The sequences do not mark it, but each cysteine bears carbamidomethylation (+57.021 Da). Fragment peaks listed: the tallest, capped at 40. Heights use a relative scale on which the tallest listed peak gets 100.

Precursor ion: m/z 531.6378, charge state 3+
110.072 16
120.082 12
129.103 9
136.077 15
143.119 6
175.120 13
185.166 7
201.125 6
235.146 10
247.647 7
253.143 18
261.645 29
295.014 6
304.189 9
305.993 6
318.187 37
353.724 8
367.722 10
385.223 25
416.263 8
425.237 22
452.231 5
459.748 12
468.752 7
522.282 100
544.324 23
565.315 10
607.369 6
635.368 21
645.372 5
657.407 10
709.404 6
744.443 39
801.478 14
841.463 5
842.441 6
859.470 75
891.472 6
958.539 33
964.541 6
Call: RLN[Deamidated]HLVDSLQQLR
Est. probability: 99%
Modified residues: deamidation on N3; Chemical formula: C68H117N23O21; Monoisotopic mass: 1591.8794 Da; Precursor error: +7.6 ppm; Share of listed intensity explained: 75%; Cleavages seen: 9 of 12; Protein: Nuclear pore complex protein Nup214 (NUP214, P35658); Residues: 874-886; Taxon: Homo sapiens; Precursor neutral mass: 1591.892 Da
Assignments:
  110.07 H immonium
  175.12 y1+
  201.13 int(SL)
  261.65 b4++
  318.19 b5++
  367.72 b6++
  385.22 b3+
  416.26 y3+
  425.24 b7++
  459.75 b8-H2O++
  468.75 b8++
  522.28 b4+
  544.32 y4+
  607.37 a5+
  635.37 b5+
  657.41 y5+
  744.44 y6+
  841.46 y7-H2O+
  842.44 y7-NH3+
  859.47 y7+
  958.54 y8+

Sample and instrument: The biological material was derived from Homo sapiens. The enzyme used for digestion was trypsin. Fragmentation used: HCD.